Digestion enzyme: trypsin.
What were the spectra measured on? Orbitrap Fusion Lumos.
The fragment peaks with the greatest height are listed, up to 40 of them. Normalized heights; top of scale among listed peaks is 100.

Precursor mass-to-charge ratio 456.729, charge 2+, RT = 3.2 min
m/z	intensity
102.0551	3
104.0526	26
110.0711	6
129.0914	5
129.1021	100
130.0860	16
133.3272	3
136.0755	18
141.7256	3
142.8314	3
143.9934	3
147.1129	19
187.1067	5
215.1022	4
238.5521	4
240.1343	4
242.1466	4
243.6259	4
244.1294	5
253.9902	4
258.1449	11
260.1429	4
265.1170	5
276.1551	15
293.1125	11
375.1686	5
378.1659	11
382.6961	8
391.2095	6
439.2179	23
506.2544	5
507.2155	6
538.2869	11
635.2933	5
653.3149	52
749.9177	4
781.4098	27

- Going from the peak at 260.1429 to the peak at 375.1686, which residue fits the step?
  With a residue mass of 115.0269, aspartate (D) matches the gap of 115.0257.

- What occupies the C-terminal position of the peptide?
  Residue: lysine (K).

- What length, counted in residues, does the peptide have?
  A total of 7 residues.

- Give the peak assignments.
  * 147.11 = y1
* 276.16 = y2
* 439.22 = y3
* 538.29 = y4
* 653.31 = y5
* 781.41 = y6
* 391.21 = y6^2
* 260.14 = b2
* 375.17 = b3
* 129.10 = y1-H2O
* 130.09 = y1-NH3
* 258.14 = y2-H2O
* 382.70 = y6-NH3^2
* 187.11 = int DV-CO
* 215.10 = int DV
* 244.13 = int KD
* 265.12 = int YE-CO
* 293.11 = int YE
* 378.17 = int DVY
* 102.06 = imm E
* 104.05 = imm M
* 136.08 = imm Y

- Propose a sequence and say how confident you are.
  MKDVYEK
ID confidence: secure

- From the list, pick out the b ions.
  b2 and b3.